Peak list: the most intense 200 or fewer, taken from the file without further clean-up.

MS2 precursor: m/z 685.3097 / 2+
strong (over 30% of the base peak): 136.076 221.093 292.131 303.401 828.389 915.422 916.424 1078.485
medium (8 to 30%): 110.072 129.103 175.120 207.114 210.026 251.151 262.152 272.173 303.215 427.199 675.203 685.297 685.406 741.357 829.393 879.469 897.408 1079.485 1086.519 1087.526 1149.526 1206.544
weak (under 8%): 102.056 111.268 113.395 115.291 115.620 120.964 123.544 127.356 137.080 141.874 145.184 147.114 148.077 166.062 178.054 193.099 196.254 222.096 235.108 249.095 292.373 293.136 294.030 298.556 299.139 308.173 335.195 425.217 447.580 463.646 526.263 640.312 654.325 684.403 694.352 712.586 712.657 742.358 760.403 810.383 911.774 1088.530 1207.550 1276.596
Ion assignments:
* 175.12 = y1 +R
* 262.15 = y2 +S
* 425.22 = y3 +Y
* 526.26 = y4 +T
* 654.33 = y5 +Q
* 741.36 = y6 +S
* 828.39 = y7 +S
* 915.42 = y8 +S
* 1078.49 = y9 +Y
* 1149.53 = y10 +A
* 1206.54 = y11 +G
* 221.09 = b2 +YG
* 292.13 = b3 +A
* 810.38 = y7-H2O
* 897.41 = y8-H2O
* 193.10 = a2
* 207.11 = internal AY-CO
* 235.11 = internal AY
* 136.08 = imm Y
* 137.08 = imm Y isotope
* 222.10 = b2 isotope
* 293.14 = b3 isotope
* 742.36 = y6 isotope
* 829.39 = y7 isotope
* 916.42 = y8 isotope
* 1079.49 = y9 isotope
* 1207.55 = y11 isotope
Best candidate: YGAYSSSQTYSR (prob. 99%)
Modified residues: none
Chemical formula: C59H84N16O22
Calculated mass: 1368.5946 Da
Precursor error: +7.5 ppm
Explained intensity: 63%
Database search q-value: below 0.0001
Residues whose order the peaks leave open: none

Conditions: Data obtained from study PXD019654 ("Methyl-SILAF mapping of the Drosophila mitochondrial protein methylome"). This sample is of Drosophila melanogaster origin. Digested with trypsin. MS/MS fragmentation: HCD.